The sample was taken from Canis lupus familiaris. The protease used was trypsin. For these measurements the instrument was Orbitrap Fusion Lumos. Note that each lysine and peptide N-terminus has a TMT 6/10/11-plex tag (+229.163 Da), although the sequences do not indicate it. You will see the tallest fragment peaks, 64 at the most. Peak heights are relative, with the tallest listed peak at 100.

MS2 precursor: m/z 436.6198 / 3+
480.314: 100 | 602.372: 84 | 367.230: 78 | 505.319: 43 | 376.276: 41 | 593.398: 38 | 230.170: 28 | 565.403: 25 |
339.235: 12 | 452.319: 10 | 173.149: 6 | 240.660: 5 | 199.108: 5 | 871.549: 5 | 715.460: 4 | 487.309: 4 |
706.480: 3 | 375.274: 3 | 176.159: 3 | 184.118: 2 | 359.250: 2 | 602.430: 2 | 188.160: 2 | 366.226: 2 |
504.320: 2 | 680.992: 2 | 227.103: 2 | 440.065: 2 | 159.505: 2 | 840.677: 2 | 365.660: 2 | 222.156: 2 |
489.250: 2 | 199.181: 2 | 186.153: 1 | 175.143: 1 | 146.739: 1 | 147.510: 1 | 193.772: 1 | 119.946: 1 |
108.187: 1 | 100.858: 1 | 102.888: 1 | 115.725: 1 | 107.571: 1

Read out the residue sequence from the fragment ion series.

Charge 3+ and m/z 436.6198 put the neutral mass of the precursor at 1306.838 Da.

The y series goes from the C-terminus, and its starting value is water plus a proton (19.018):
y1 376.276: +357.258 = K(+229.16)
y2 505.319: +129.043 = E
y3 602.372: +97.053 = P
y4 715.460: +113.088 = L/I
Mass difference, last y ion to MH+: 592.38 = residues not identified by this step

b series from the N-terminal end, starting value H+ (1.007):
b1 367.230: +366.223 = H with the terminal +229.16
b2 480.314: +113.084 = L/I
b3 593.398: +113.084 = L/I
b4 706.480: +113.082 = L/I
Subtract the last b ion from the whole peptide (MH+, less water): 583.35 = residues not identified by this step

matched_peptide = HLILPEK; calculated_mass = 1306.838 Da. Note that the steps do not separate L from I.

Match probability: 99%
Marked peaks: 184.12 b1++, 199.11 internal PE-CO, 227.10 internal PE, 230.17 whole tag, 240.66 b2++, 339.24 a1+, 359.25 y1-NH3+, 367.23 b1+, 376.28 y1+, 452.32 a2+, 480.31 b2+, 487.31 y2-H2O+, 505.32 y2+, 565.40 a3+, 593.40 b3+, 602.37 y3+, 706.48 b4+, 715.46 y4+